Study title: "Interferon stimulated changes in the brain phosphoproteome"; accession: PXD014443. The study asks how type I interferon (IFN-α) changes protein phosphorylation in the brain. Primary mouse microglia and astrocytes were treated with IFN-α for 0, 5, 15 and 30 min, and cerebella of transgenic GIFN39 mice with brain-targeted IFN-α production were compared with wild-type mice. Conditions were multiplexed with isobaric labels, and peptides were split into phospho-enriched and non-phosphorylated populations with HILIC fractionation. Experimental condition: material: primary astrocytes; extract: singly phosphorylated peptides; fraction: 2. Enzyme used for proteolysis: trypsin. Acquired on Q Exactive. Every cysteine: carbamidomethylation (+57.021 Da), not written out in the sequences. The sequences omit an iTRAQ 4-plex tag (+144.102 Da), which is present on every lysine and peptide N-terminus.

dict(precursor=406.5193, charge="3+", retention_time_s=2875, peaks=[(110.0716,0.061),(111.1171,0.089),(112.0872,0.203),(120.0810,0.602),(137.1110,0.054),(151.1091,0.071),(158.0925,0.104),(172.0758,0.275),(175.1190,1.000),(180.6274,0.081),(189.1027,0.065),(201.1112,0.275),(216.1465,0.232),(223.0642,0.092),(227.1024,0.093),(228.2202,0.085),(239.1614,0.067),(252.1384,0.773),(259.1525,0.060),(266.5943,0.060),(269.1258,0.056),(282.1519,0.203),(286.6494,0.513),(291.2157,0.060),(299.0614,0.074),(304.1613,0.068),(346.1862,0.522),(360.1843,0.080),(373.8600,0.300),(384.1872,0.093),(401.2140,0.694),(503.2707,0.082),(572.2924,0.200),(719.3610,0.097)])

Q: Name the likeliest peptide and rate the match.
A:
  RSDS(+79.97)FPER (99%)

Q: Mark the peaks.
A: 112.0872 [imm R-NH3], 120.0810 [imm F], 151.1091 [b1^2], 158.0925 [y1-NH3], 175.1190 [y1], 201.1112 [y3^2], 227.1024 [internal PE], 252.1384 [b3^2], 286.6494 [b4-H3PO4^2], 304.1613 [y2], 360.1843 [b5-H3PO4^2], 373.8600 [parent-H3PO4^3], 384.1872 [y3-NH3], 401.2140 [y3], 503.2707 [b3], 572.2924 [b4-H3PO4], 719.3610 [b5-H3PO4]